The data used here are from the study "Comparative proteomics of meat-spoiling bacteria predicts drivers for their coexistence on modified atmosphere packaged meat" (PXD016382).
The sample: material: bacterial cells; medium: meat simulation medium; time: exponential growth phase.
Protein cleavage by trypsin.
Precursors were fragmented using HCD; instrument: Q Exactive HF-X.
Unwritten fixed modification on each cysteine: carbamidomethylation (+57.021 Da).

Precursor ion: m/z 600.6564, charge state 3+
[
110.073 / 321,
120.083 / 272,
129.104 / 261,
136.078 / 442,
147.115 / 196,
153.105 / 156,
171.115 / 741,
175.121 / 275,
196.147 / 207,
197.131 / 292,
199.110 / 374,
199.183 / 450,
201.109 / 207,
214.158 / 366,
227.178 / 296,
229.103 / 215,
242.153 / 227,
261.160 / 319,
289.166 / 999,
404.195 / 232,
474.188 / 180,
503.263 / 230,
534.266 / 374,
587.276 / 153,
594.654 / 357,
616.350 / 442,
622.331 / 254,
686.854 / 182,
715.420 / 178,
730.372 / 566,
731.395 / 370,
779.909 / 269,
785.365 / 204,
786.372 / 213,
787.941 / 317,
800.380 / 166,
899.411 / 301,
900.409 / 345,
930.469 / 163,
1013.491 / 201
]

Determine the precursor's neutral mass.
A neutral mass of 1798.947 Da follows from (m/z − 1.00728) × 3.

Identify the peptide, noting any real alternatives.
QLVSEYLDHVIVN[Deamidated]NR
Chance of being right: 95%

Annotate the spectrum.
110.073,immonium H
136.078,immonium Y
175.121,y1
214.158,a2
242.153,b2
289.166,y2
404.195,y3
503.263,y4
534.266,b9-H2O++
594.654,precursor-H2O+++
616.350,y5
622.331,y10++
686.854,y11++
715.420,y6
730.372,y12++
779.909,y13++
930.469,b8-H2O